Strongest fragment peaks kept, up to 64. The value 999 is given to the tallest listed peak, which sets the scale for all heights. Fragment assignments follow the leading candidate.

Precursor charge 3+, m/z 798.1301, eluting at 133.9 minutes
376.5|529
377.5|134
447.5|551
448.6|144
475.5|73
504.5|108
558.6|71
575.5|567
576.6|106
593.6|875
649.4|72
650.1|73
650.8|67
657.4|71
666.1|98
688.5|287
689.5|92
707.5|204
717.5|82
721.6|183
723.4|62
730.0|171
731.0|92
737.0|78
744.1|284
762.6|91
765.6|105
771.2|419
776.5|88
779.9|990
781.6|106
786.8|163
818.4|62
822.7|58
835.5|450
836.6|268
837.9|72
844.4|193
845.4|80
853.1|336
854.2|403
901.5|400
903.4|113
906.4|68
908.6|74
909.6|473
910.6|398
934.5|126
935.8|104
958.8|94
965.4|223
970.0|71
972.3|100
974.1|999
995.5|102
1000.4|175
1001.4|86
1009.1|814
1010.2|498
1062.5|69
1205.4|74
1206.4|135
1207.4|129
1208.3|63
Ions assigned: y1 +K[TMT6plex] at 376.5, y2 +A at 447.5, y3 +Q at 575.5, y4 +L at 688.5, y5 +F at 835.5, b9^2 at 666.1, b10^2 +Q at 730.0, b11^2 +V at 779.9, b12^2 +F at 853.1, b13^2 +L at 909.6, b15^2 +QA at 1009.1, y3-NH3 at 558.6, b15-H2O^2 at 1000.4, y1 M+1 at 377.5, y2 M+1 at 448.6, y3 M+1 at 576.6, y4 M+1 at 689.5, y5 M+1 at 836.6
Rank 1: IK[TMT6plex]NDFQNLQQVFLQAK[TMT6plex] 90%
Modified residues: a TMT 6/10/11-plex tag on K2 and a TMT 6/10/11-plex tag on K16; Error: +0.2 ppm; Intensity explained: 44%; Bond coverage: 7 of 15; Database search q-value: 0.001; Source protein: Collectin-12 (Colec12, Q8K4Q8); Measured neutral mass: 2391.368 Da; Order not fixed by the main ion series: I1-Q9

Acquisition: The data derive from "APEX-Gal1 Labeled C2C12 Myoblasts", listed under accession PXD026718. Species of origin: Mus musculus. Sample conditions: strain: C2C12; material: myoblast cells; treatment: APEX-galectin-1 proximity labeling; extract: streptavidin enrichment of biotinylated proteins. Enzyme used for proteolysis: trypsin. Spectra from Orbitrap Fusion, fragmentation method CID. Low-resolution MS/MS; allow 0.5 m/z on fragment masses.